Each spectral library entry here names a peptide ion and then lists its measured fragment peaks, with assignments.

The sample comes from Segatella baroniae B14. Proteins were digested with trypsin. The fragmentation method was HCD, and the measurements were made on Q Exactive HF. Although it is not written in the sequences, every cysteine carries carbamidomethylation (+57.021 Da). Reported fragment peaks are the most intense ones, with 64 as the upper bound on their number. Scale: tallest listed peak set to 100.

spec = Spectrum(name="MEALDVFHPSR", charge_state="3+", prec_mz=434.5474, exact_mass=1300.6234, peak_list=[(102.055, 6, "immonium E"), (104.053, 73, "immonium M"), (110.071, 32, "immonium H"), (120.081, 69, "immonium F"), (122.060, 6), (129.102, 25), (130.086, 6), (136.075, 8), (147.113, 11), (155.081, 6), (157.133, 32, "int AL-CO"), (170.062, 13), (173.092, 12, "int EA-CO"), (175.118, 28, "y1"), (183.076, 5, "int EA-H2O"), (185.128, 16, "int AL"), (187.107, 14), (188.074, 40), (201.087, 13, "int EA"), (204.134, 6), (229.118, 11, "int LD"), (233.095, 51, "a2"), (233.164, 14), (248.634, 15, "y4(2+)"), (257.138, 5), (260.197, 5), (261.090, 26, "b2"), (262.150, 5, "y2"), (274.186, 5), (275.170, 7), (285.131, 8), (294.146, 7), (296.160, 6), (300.155, 29, "int ALD"), (304.127, 6), (322.170, 9, "y5(2+)"), (332.126, 8, "b3"), (341.192, 5, "y3-H2O"), (342.176, 11, "y3-NH3"), (348.121, 7), (359.203, 100, "y3"), (371.230, 6), (371.702, 12, "y6(2+)"), (384.203, 5, "int VFH"), (399.226, 6, "int ALDV"), (411.185, 14), (413.239, 6), (429.214, 22, "y7(2+)"), (485.757, 13, "y8(2+)"), (496.262, 59, "y4"), (499.230, 5, "int DVFH"), (516.298, 9), (521.278, 10, "y9(2+)"), (547.259, 7), (576.794, 5, "y10-H2O(2+)"), (605.298, 7), (607.311, 20), (634.323, 7), (643.329, 75, "y5"), (712.380, 13), (720.336, 5), (742.398, 31, "y6"), (857.424, 62, "y7"), (970.512, 12, "y8")])
Chance of being right: 99%

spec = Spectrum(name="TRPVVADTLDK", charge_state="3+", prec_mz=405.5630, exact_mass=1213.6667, peak_list=[(84.045, 11), (84.081, 25, "immonium K-NH3"), (86.097, 46, "immonium L/I"), (112.087, 7, "immonium R-NH3"), (115.050, 29), (115.087, 7), (120.081, 19), (129.066, 7), (129.102, 28, "y1-H2O"), (130.065, 51), (130.086, 18, "y1-NH3"), (132.081, 35), (136.076, 10), (141.066, 6), (143.118, 6), (147.113, 30, "y1"), (158.094, 11), (159.092, 11), (169.134, 8), (175.119, 100), (187.087, 31), (199.180, 6), (203.121, 12), (213.645, 27), (231.116, 11), (241.130, 12, "b2-NH3"), (246.124, 67), (249.086, 7), (258.156, 11, "b2"), (262.139, 30, "y2"), (272.135, 13), (274.118, 13), (288.120, 10, "int ADT"), (289.133, 13), (289.164, 6), (317.218, 5), (332.229, 6), (343.172, 5), (355.161, 11), (360.199, 50), (370.192, 8), (375.224, 13, "y3"), (383.149, 5), (386.178, 20), (388.200, 11), (415.204, 16), (426.282, 35, "a4"), (447.256, 5), (454.277, 97, "b4"), (476.272, 21, "y4"), (482.231, 6), (518.295, 9), (520.219, 6), (525.351, 19, "a5"), (537.242, 88), (553.346, 32, "b5"), (573.287, 5, "y5-H2O"), (589.331, 20), (591.299, 23, "y5"), (644.328, 6, "y6-H2O"), (662.336, 31, "y6"), (679.320, 7), (702.415, 6), (723.318, 6)])
Chance of being right: 99%

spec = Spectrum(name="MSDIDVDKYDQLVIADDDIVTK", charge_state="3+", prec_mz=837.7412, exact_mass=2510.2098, peak_list=[(175.119, 5), (185.165, 6), (201.123, 11, "int VT"), (219.080, 6, "b2"), (229.118, 6, "int DI"), (235.144, 6), (248.160, 16, "y2"), (272.172, 8), (274.119, 8), (285.156, 9), (316.096, 9, "b3-H2O"), (334.106, 29, "b3"), (344.145, 12, "int DID"), (347.229, 17, "y3"), (417.123, 11, "int ADDD"), (419.193, 10, "a4"), (431.175, 7, "int SDID"), (447.189, 7, "b4"), (459.171, 8, "int DDDI"), (460.313, 12, "y4"), (530.205, 24), (531.215, 6), (562.217, 11, "b5"), (575.346, 9, "y5"), (593.342, 13), (600.267, 7), (615.301, 7), (629.275, 14), (643.289, 12), (650.276, 9), (655.782, 12, "b11(2+)"), (661.283, 8, "b6"), (690.373, 13, "y6"), (698.323, 7), (712.319, 9, "b12(2+)"), (742.367, 6), (763.362, 11), (776.318, 6, "b7"), (790.407, 32), (805.394, 35, "y7"), (819.412, 6), (862.432, 9), (864.368, 10), (876.431, 85, "y8"), (881.434, 6), (903.501, 8), (954.522, 7), (977.456, 11), (989.514, 100, "y9"), (1014.524, 5), (1033.523, 7), (1088.583, 35, "y10"), (1179.516, 9), (1182.497, 15, "b10"), (1190.591, 6, "y21(2+)"), (1201.665, 8, "y11"), (1208.603, 47), (1279.644, 15), (1292.594, 7), (1293.570, 6), (1310.558, 28, "b11"), (1312.584, 6), (1423.643, 13, "b12"), (1522.707, 6, "b13")])
Chance of being right: 99%

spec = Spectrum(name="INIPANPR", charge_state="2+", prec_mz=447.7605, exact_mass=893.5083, peak_list=[(69.070, 3), (70.066, 11, "immonium P"), (72.081, 7), (84.045, 3), (84.081, 11), (86.097, 86, "immonium L/I"), (87.056, 3, "immonium N"), (104.053, 11), (107.049, 4), (112.087, 3, "immonium R-NH3"), (120.081, 7), (129.102, 19), (130.087, 5), (136.076, 67), (141.102, 3), (147.044, 4), (147.113, 9), (158.092, 4, "y1-NH3"), (159.091, 4), (175.119, 37, "y1"), (181.097, 7), (183.113, 8), (188.074, 3), (200.139, 14, "a2"), (211.108, 13, "b2-NH3"), (226.119, 3), (228.134, 87, "b2"), (233.094, 6), (245.124, 7), (249.160, 11), (255.145, 6, "y2-NH3"), (260.103, 5), (260.196, 3), (261.088, 4), (262.151, 17), (272.171, 6, "y2"), (277.656, 17, "y5(2+)"), (283.140, 5, "int PAN"), (296.197, 6), (301.158, 3), (341.217, 3, "b3"), (359.028, 3), (361.026, 8), (374.146, 3), (375.235, 9), (413.192, 3), (414.178, 5), (430.219, 7), (431.203, 6), (439.712, 3), (457.251, 8, "y4"), (522.303, 7), (535.345, 3), (537.275, 4, "y5-NH3"), (554.305, 100, "y5"), (602.293, 3), (617.334, 3), (618.355, 6), (619.320, 6), (650.368, 7), (667.389, 13, "y6"), (716.333, 3), (733.362, 3), (781.431, 6, "y7")])
Chance of being right: 99%